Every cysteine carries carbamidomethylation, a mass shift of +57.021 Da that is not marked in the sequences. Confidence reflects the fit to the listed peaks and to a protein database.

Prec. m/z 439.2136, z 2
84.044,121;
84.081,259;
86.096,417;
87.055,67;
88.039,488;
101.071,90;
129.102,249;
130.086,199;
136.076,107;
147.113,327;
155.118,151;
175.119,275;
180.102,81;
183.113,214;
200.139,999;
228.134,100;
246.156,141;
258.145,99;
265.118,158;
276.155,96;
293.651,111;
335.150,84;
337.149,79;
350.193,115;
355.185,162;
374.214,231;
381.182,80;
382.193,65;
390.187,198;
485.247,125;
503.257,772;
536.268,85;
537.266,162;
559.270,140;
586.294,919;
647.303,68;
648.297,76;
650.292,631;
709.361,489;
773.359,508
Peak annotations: {"175.119": "y1", "246.156": "y2", "374.214": "y3", "503.257": "y4", "650.292": "y5", "382.193": "y6(2+)", "228.134": "b2", "485.247": "y4-H2O", "586.294": "y5-CH4SO", "350.193": "y6-CH4SO(2+)", "87.055": "a1", "200.139": "a2", "84.044": "imm. E-H2O", "86.096": "imm. L/I", "101.071": "imm. Q"}
Top hit: NLM(ox)EQAR
Certainty: 0.99
Lower-ranked matches: n/a
Molecular formula: C34H60N12O13S
Precursor mass error: +0.3 ppm
Matched intensity: 52%
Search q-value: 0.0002
Source protein: CREG-like beta-barrel domain-containing protein (KIW84_076906, A0A9D4VZI7)
Taxon: Pisum sativum

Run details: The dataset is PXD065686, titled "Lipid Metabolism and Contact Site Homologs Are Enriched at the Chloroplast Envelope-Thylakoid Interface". The origin of the sample is Lathyrus oleraceus. The study asks how lipids move from the chloroplast envelope to the thylakoid membrane, testing for direct membrane contacts. Pea chloroplast membranes were split into inner envelope and thylakoid fractions and then separated on continuous sucrose gradients. Serial gradient fractions were profiled by proteomics to find proteins enriched in an intermediate-density membrane population. Sample details: material: chloroplast membrane fraction; extract: sucrose gradient membrane fraction, in-gel tryptic digest. Proteins were subjected to digestion with trypsin. The instrument used was Orbitrap Eclipse.